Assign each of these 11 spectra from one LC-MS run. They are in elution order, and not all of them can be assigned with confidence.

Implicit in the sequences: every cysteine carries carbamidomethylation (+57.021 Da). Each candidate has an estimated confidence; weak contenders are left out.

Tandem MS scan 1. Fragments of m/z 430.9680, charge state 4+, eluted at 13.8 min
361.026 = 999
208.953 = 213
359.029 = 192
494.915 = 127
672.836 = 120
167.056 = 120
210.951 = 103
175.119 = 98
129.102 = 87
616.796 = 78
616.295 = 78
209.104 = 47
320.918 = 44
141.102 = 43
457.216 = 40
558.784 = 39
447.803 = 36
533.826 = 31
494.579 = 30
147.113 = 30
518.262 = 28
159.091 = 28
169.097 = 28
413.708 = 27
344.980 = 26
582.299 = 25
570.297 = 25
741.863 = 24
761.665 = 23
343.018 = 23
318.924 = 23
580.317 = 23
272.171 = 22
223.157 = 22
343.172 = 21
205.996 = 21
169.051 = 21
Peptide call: APAHIDQHRDYLER
Match probability: 99%
Mods: none; Formula: C74H113N25O23; Explained intensity: 18%; Neutral mass: 1719.843 Da
Peak annotations: 141.10 is a2 | 169.10 is b2 | 175.12 is y1 | 494.58 is y11+++ | 518.26 is y12+++ | 558.78 is y8++ | 616.30 is y9++ | 616.80 is y9++ M+1 | 672.84 is y10++

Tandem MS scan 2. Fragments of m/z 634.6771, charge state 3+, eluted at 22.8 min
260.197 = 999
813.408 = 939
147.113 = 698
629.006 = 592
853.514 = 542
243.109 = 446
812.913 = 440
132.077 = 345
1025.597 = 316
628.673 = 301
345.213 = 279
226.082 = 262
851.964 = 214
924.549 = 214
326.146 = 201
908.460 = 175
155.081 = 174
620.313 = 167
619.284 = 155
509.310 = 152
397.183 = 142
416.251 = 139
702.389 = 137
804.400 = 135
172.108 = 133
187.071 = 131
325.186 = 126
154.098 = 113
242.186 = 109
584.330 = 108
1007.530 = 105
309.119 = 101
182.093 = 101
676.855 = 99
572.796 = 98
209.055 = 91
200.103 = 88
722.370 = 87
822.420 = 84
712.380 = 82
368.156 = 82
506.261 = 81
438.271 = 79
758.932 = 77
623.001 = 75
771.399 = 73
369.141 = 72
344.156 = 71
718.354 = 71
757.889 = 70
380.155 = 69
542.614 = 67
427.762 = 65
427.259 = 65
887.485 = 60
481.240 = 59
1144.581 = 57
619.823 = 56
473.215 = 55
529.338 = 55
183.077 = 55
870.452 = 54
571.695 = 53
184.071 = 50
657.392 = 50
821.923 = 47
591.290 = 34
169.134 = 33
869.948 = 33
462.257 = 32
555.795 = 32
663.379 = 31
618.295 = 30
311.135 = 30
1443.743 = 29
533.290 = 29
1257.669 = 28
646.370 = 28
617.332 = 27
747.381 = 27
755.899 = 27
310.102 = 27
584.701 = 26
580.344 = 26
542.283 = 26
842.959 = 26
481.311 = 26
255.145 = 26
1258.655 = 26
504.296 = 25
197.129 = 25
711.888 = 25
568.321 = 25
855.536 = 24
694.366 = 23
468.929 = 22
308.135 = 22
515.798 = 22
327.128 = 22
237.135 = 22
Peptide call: QAGELHVHRVELASDLK
Match probability: 99%
Mods: none; Formula: C82H136N26O26; Explained intensity: 53%; Neutral mass: 1901.009 Da
Peak annotations: 147.11 is y1 | 172.11 is a2 | 182.09 is b2-H2O | 183.08 is b2-NH3 | 187.07 is int. GE | 200.10 is b2 | 237.14 is int. HV | 242.19 is y2-H2O | 260.20 is y2 | 368.16 is b4-H2O | 369.14 is b4-NH3 | 462.26 is y4 | 481.24 is b5-H2O | 506.26 is b9-NH3++ | 515.80 is y9++ | 533.29 is y5 | 555.80 is b10-NH3++ | 584.33 is y10++ | 618.30 is b6-H2O | 619.28 is b6-NH3 | 619.82 is b11-H2O++ | 620.31 is b11-NH3++ | 628.67 is parent-H2O+++ | 629.01 is parent-NH3+++ | 646.37 is y6 | 676.86 is b12-NH3++ | 702.39 is y12++ | 711.89 is b13-H2O++ | 712.38 is b13-NH3++ | 718.35 is b7-NH3 | 755.90 is b14-NH3++ | 758.93 is y13++ | 812.91 is b15-H2O++ | 813.41 is b15-NH3++ | 821.92 is b15++ | 822.42 is b15++ M+1 | 842.96 is y15-H2O++ | 851.96 is y15++ | 869.95 is b16-NH3++ | 870.45 is b16-NH3++ M+1 | 887.49 is y16++

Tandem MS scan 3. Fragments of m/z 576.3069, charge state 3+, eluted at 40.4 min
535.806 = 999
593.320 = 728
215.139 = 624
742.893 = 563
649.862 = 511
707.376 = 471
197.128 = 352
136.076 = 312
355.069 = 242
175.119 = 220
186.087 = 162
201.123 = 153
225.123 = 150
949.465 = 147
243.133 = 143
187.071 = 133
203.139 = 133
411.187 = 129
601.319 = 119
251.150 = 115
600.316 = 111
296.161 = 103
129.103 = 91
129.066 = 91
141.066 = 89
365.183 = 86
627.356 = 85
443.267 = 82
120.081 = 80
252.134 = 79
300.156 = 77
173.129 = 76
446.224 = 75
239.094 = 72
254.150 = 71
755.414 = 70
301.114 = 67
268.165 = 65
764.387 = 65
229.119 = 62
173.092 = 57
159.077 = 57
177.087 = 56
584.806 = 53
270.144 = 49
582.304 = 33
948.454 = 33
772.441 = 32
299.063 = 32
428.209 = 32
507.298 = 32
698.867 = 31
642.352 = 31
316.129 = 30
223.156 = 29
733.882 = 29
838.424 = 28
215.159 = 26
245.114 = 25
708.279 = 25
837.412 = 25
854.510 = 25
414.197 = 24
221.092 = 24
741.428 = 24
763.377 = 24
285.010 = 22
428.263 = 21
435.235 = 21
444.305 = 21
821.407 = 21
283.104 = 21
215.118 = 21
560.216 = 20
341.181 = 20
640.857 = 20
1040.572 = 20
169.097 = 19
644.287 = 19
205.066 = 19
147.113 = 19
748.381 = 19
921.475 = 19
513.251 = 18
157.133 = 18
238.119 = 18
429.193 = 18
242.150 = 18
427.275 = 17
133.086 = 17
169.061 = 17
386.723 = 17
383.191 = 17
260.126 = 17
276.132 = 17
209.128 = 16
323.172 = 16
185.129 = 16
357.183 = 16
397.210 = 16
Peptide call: ELADIDGQIQAEIRR
Match probability: 99%
Mods: none; Formula: C72H123N23O26; Explained intensity: 62%; Neutral mass: 1725.899 Da
Peak annotations: 157.13 is int. LA-CO | 159.08 is int. AD-CO | 175.12 is y1 | 185.13 is int. LA | 186.09 is int. GQ | 187.07 is int. AD | 201.12 is int. DI-CO | 215.14 is a2 | 225.12 is b2-H2O | 229.12 is int. DI | 242.15 is int. QI | 243.13 is b2 | 296.16 is b3-H2O | 300.16 is int. LAD | 301.11 is int. DGQ | 386.72 is y6++ | 411.19 is b4-H2O | 414.20 is int. IDGQ | 427.28 is y3-NH3 | 429.19 is b4 | 443.27 is y7++ | 444.31 is y3 | 507.30 is y8++ | 535.81 is y9++ | 584.81 is y10-NH3++ | 593.32 is y10++ | 627.36 is y5-NH3 | 640.86 is y11-H2O++ | 649.86 is y11++ | 698.87 is y12-NH3++ | 707.38 is y12++ | 733.88 is y13-H2O++ | 742.89 is y13++ | 755.41 is y6-NH3 | 772.44 is y6

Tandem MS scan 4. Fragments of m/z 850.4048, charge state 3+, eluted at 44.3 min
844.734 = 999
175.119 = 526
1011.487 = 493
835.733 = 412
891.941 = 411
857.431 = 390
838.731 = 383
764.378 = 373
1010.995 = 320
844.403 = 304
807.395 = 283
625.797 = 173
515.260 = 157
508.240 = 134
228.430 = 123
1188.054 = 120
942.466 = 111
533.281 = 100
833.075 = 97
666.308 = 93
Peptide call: EEGGRHTPFFTNYRPQFYFR
Match probability: 90%
Mods: none; Formula: C119H161N33O31; Explained intensity: 72%; Neutral mass: 2548.193 Da
Peak annotations: 175.12 is y1 | 764.38 is y18+++ | 807.40 is y19+++ | 844.40 is parent-H2O+++ | 844.73 is parent-NH3+++ | 857.43 is y6 | 891.94 is y13++ | 942.47 is y14++ | 1011.00 is y15++ | 1011.49 is y15++ M+1 | 1188.05 is b19++

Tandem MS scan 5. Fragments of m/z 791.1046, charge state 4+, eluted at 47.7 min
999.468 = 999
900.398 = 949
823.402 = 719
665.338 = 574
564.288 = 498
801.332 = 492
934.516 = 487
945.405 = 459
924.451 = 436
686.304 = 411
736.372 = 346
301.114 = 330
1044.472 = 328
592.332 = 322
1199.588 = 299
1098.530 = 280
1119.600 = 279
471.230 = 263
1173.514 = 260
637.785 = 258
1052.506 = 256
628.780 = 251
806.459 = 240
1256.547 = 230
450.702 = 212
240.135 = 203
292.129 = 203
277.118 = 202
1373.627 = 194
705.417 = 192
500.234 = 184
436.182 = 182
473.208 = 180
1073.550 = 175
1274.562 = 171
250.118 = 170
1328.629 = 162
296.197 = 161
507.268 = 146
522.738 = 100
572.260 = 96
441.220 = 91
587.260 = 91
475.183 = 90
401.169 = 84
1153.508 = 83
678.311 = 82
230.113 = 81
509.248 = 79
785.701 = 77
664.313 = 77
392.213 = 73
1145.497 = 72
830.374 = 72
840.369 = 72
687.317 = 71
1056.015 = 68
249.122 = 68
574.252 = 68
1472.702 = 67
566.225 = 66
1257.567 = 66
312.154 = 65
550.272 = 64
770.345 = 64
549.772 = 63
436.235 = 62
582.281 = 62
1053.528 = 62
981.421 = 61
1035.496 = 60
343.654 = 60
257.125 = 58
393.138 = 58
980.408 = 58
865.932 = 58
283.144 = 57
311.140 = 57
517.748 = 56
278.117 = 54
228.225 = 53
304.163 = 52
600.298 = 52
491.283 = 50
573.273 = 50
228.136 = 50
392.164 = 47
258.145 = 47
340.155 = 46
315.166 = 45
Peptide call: ADNYFEVACDDGKGYIYQQTSATGAFNR
Match probability: 90%
Mods: only the fixed ones; Formula: C137H197N37O48S; Explained intensity: 23%; Neutral mass: 3160.389 Da
Peak annotations: 230.11 is int. ATG | 301.11 is b3 | 393.14 is int. DNY | 436.24 is y3 | 507.27 is y4 | 517.75 is y10-H2O++ | 564.29 is y5 | 582.28 is y11-NH3++ | 665.34 is y6 | 736.37 is y7 | 823.40 is y8 | 924.45 is y9 | 1035.50 is y10-NH3 | 1052.51 is y10 | 1153.51 is y21-NH3++
Looks chimeric with: GREQPFDDVETVVVDNMHER (3+), giving 304.16 is y2 | 441.22 is y3 | 471.23 is b4 | 572.26 is y4 | 686.30 is y5 | 801.33 is y6 | 830.37 is b7 | 900.40 is y7 | 945.41 is b8 | 999.47 is y8 | 1044.47 is b9 | 1098.53 is y9 | 1173.51 is b10 | 1199.59 is y10 | 1274.56 is b11 | 1328.63 is y11 | 1373.63 is b12 | 1472.70 is b13

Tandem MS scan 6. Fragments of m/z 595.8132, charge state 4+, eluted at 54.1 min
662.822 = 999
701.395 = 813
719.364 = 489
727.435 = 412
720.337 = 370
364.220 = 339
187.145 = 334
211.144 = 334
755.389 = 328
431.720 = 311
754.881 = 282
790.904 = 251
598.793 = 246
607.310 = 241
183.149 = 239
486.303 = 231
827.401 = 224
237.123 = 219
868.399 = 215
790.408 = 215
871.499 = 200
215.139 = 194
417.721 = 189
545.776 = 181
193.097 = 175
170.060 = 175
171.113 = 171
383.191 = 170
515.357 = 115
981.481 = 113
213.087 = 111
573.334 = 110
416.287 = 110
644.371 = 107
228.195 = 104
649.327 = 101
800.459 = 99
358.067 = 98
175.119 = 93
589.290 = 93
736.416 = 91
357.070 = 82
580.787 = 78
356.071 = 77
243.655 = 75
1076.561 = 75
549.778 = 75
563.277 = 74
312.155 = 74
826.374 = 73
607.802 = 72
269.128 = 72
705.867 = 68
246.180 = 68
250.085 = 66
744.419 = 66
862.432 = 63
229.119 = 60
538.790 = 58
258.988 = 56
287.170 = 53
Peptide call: LTPWRDLGHIDSFDPDVAVVK
Match probability: 90%
Mods: none; Formula: C109H166N28O32; Explained intensity: 17%; Neutral mass: 2379.224 Da
Peak annotations: 187.15 is a2 | 215.14 is b2 | 246.18 is y2 | 364.22 is y7++ | 416.29 is y4 | 515.36 is y5 | 538.79 is b9++ | 727.44 is y7 | 827.40 is b14++ | 1076.56 is b9
Looks chimeric with: LRDADAAAGHFAQIAAVGASPITR (4+), giving 175.12 is y1 | 486.30 is y4 | 573.33 is y5 | 644.37 is y6 | 701.40 is y7 | 800.46 is y8 | 871.50 is y9

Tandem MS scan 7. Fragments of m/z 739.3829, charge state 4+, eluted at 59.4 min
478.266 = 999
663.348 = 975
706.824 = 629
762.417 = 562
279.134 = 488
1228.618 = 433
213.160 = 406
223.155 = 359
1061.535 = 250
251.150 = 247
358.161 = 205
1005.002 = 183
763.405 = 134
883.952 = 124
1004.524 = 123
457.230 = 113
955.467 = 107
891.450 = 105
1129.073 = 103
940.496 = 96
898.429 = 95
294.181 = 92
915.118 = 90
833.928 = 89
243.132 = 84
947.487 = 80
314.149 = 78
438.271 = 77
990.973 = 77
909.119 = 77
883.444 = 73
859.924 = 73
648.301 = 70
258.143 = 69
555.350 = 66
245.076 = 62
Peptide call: VLEDIQSGKFVRDFMLENAVGQPSFK
Match probability: 90%
Mods: none; Formula: C133H208N34O40S; Explained intensity: 54%; Neutral mass: 2953.502 Da
Peak annotations: 213.16 is b2 | 243.13 is int. LE | 245.08 is int. ED | 294.18 is y2 | 358.16 is int. LED | 457.23 is b4 | 478.27 is y4 | 663.35 is y6 | 762.42 is y7 | 883.44 is b15++ | 883.95 is b15++ M+1 | 947.49 is y9 | 1004.52 is b17++ | 1061.54 is b18++ | 1129.07 is y20++

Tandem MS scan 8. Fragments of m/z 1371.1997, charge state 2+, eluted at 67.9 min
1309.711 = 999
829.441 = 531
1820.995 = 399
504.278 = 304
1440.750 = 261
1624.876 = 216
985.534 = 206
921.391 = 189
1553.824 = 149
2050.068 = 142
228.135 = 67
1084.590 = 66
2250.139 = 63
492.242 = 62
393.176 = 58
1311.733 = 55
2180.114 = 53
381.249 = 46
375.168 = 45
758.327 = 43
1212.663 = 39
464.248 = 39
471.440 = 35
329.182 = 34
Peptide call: YASAVAEGGDPVALMPGAVGVPLDSLER
Match probability: 90%
Mods: none; Formula: C120H193N31O40S; Explained intensity: 95%; Neutral mass: 2740.385 Da
Peak annotations: 228.14 is int. GAV | 329.18 is int. ASAV | 375.17 is b4-H2O | 381.25 is int. PVAL | 393.18 is b4 | 464.25 is a5 | 492.24 is b5 | 504.28 is y4 | 829.44 is y7 | 921.39 is b10 | 985.53 is y9 | 1084.59 is y10 | 1212.66 is y12 | 1309.71 is y13 | 1440.75 is y14 | 1553.82 is y15 | 1624.88 is y16 | 1821.00 is y18 | 2050.07 is y21 | 2250.14 is y23

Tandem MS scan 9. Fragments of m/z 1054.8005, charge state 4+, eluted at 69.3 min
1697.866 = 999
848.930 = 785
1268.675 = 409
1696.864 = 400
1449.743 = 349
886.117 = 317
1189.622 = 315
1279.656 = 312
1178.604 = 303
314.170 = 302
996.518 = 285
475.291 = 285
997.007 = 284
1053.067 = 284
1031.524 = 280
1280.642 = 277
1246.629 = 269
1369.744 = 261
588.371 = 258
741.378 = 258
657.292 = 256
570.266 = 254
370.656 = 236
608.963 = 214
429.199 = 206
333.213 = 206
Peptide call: FDAVHSPTEGVVDGRPTILLGTNNYLGLTFDEQAIAASVK
Match probability: 90%
Mods: none; Formula: C188H295N49O61; Explained intensity: 39%; Neutral mass: 4215.173 Da
Peak annotations: 314.17 is int. VVD | 333.21 is y3 | 475.29 is y5 | 570.27 is b5 | 588.37 is y6 | 657.29 is b6 | 996.52 is b19++ | 1031.52 is y10 | 1053.07 is b20++ | 1178.60 is y11 | 1279.66 is y12 | 1449.74 is y14

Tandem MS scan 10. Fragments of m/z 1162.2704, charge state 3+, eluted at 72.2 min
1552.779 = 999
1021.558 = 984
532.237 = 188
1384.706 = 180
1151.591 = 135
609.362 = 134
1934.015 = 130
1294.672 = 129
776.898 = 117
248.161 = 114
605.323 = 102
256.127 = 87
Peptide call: LAVGYTLDELKNDITGGATPASFEPSIDYVVTK
Match probability: 60%
Next best: another sequence or form 40%
Neutral mass: 3483.789 Da
Peak annotations: 248.16 is y2 | 256.13 is int. PAS | 605.32 is b6 | 609.36 is y5 | 776.90 is y14++ | 1021.56 is y9 | 1384.71 is y12 | 1552.78 is y14

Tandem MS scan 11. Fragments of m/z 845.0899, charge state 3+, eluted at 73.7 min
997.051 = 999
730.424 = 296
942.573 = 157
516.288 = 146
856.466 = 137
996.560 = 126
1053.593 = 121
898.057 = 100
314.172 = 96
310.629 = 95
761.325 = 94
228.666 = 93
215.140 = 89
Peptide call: YAGGPWEMGLSEANQVLTLNNLR
Match probability: 60%
Next best: another sequence or form 40%
Neutral mass: 2532.248 Da
Peak annotations: 516.29 is y4 | 730.42 is y6 | 761.33 is b7 | 942.57 is y8 | 1053.59 is y9-NH3

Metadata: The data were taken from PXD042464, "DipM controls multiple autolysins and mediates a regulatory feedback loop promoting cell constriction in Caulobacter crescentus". The analysed material came from Caulobacter vibrioides. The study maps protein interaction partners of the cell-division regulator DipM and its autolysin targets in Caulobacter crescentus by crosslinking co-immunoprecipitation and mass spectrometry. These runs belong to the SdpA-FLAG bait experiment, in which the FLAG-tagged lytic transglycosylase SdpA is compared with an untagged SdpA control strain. Experimental condition: strain: NA1000 derivative; material: cells; extract: anti-FLAG co-immunoprecipitation after formaldehyde crosslinking. The digest was prepared with trypsin. Measured on Q Exactive Plus (HCD).